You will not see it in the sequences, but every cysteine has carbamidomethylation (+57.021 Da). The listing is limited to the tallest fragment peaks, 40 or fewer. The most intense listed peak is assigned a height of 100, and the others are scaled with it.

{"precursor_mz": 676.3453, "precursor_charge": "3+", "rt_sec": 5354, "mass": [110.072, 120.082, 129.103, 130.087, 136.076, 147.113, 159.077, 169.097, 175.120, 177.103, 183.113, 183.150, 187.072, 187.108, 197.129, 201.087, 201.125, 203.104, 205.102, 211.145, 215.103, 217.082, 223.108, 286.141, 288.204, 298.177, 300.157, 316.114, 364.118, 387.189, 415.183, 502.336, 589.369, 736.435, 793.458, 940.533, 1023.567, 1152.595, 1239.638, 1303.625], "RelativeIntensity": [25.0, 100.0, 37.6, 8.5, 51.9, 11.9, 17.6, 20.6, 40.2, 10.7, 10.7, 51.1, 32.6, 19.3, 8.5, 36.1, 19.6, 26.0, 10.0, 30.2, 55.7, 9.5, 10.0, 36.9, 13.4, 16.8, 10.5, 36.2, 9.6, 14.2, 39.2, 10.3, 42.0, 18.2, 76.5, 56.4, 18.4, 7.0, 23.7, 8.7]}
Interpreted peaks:
y1 +R 175.120
y2 +L 288.204
y4 +TI 502.336
y5 +S 589.369
y6 +F 736.435
y7 +G 793.458
y8 +F 940.533
y11 +SEM(ox) 1303.625
b2 +VD 215.103
b3 +A 286.141
b4 +E 415.183
y9-64 1023.567
y11-64 1239.638
a2 187.108
a4 387.189
internal DA-28 159.077
internal LS-18 183.113
internal PL-28 183.150
internal DA 187.072
internal VP 197.129
internal AE 201.087
internal LS 201.125
internal PL 211.145
internal SE 217.082
internal PLS 298.177
internal AEV 300.157
internal DAE 316.114
internal SEM(ox) 364.118
immonium F 120.082
Proposed peptides:
1. VDAEVPLSEM(ox)FGFSTILR, 99%
Formula: C91H143N21O29S
Calculated monoisotopic mass: 2026.0081 Da
Share of listed intensity explained: 80%
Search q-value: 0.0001

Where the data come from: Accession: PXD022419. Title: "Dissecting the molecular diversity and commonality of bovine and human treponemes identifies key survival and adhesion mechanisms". The sample: organism: Treponema sp. T19; material: cell pellet. Protease: trypsin. Instrument = Q Exactive.